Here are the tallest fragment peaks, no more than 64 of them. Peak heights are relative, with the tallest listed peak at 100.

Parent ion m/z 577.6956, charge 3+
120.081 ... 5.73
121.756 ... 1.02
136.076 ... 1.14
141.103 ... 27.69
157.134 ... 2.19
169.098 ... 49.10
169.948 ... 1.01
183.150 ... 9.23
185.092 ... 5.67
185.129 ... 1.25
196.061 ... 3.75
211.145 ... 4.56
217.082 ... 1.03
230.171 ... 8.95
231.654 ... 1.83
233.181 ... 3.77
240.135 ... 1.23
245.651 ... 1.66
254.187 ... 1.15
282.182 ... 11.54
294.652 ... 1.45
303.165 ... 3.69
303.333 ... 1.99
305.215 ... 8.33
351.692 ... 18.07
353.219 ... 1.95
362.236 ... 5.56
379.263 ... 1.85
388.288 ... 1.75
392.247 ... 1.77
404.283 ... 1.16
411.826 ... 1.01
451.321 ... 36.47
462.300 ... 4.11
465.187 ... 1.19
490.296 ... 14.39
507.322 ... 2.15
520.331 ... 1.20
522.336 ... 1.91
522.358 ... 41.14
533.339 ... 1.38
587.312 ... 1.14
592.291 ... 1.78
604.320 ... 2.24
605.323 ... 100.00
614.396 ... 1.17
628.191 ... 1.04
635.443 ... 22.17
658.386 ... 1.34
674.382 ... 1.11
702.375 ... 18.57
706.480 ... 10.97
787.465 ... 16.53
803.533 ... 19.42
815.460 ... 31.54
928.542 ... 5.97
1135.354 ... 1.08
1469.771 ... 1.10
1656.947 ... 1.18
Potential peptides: {"(+304.21)-GQDPIIPALAK(+304.21)": 0.99}
Theoretical neutral mass: 1730.0588 Da
Error: +3.6 ppm
Intensity explained: 83%
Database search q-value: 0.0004
From protein: Microtubule-associated protein 6 (Map6, Q63560)
Protein's organism: Rattus norvegicus
Precursor neutral mass: 1730.065 Da
Peak annotations: 605.323 (b3), 169.098 (int(PA)), 522.358 (y2), 451.321 (y1), 815.460 (b5), 141.103 (int(PA-28)), 635.443 (y3), 803.533 (y5), 702.375 (b4), 787.465 (a5), 490.296 (b2), 282.182 (int(IPA)), 706.480 (y4), 183.150 (int(PI-28)), 305.215 (intact tag), 928.542 (b6), 362.236 (b1), 211.145 (int(PI)), 462.300 (a2), 157.134 (int(AL-28)), 353.219 (int(PALA)), 185.129 (int(AL)), 587.312 (b3-18), 674.382 (a4)

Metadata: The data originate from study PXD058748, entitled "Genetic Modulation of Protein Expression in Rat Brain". Derived from Rattus norvegicus. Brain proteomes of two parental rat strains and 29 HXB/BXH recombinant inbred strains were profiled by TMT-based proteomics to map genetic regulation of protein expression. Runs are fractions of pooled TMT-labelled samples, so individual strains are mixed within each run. Sample conditions: material: whole brain. Protease: trypsin. Tandem mass spectra were obtained on Orbitrap Fusion by means of HCD fragmentation.